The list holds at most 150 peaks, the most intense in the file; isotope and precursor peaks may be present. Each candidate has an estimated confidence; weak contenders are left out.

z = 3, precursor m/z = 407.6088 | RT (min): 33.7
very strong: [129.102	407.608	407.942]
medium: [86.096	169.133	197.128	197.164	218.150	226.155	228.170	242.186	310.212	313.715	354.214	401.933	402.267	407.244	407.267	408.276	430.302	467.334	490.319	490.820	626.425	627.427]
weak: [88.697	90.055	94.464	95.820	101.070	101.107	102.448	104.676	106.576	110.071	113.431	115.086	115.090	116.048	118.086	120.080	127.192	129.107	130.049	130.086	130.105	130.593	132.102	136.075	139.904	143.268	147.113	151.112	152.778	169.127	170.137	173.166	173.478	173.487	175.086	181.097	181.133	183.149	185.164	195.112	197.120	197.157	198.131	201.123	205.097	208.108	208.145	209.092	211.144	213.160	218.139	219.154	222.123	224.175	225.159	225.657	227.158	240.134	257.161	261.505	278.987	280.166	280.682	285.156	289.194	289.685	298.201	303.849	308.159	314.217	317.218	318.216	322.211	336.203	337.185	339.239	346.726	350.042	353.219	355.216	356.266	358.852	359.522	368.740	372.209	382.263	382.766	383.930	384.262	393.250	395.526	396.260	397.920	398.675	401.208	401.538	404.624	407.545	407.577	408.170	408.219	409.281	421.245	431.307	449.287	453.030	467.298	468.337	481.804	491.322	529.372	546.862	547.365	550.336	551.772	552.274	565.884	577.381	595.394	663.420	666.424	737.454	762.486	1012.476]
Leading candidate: KLPKQPVIVKA, probability 99%
Precursor mass error: +2.4 ppm
Matched intensity: 56%
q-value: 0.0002
From protein: Large ribosomal subunit protein uL15 (RPL27A, P46776)
Neutral mass: 1219.805 Da
Peak annotations:
86.096 → imm L/I
90.055 → y1
101.070 → imm Q
101.107 → a1
201.123 → y2-NH3
218.150 → y2
219.154 → y2 13C
224.175 → b2-H2O
225.159 → b2-NH3
225.657 → b4-NH3^2+
242.186 → b2
289.194 → b5-H2O^2+
289.685 → b5-NH3^2+
298.201 → b5^2+
310.212 → internal-PVI
313.715 → y6^2+
314.217 → y6^2+ 13C
317.218 → y3
322.211 → b3-NH3
339.239 → b3
346.726 → b6^2+
354.214 → internal-PKQ
355.216 → internal-PKQ 13C
396.260 → b7^2+
401.933 → parent-NH3^3+
402.267 → parent-NH3^3+ 13C
407.608 → parent^3+
407.942 → parent^3+ 13C
408.276 → parent^3+ 13C2
409.281 → internal-PVIV
430.302 → y4
431.307 → y4 13C
467.298 → internal-LPKQ
467.334 → b4
468.337 → b4 13C
481.804 → y9-NH3^2+
490.319 → y9^2+
490.820 → y9^2+ 13C
491.322 → y9^2+ 13C2
529.372 → y5
546.862 → y10^2+
547.365 → y10^2+ 13C
550.336 → internal-PKQPV
577.381 → b5-H2O
595.394 → b5
626.425 → y6
627.427 → y6 13C
663.420 → internal-PKQPVI
737.454 → y7-NH3

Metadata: Sampled organism(s): Homo sapiens. Recorded for this sample: run type: fraction series; strain: SK-N-MC expressing HLA-A*02:01; material: cells; health: Ewing sarcoma; treatment: interferon gamma; dose: 100 IU/mL; time: 24 h; extract: HLA class I peptides (bb7.2 immunoprecipitation); fraction: 9. Enzyme: none (no digestion step). These are HCD spectra acquired on Orbitrap Fusion.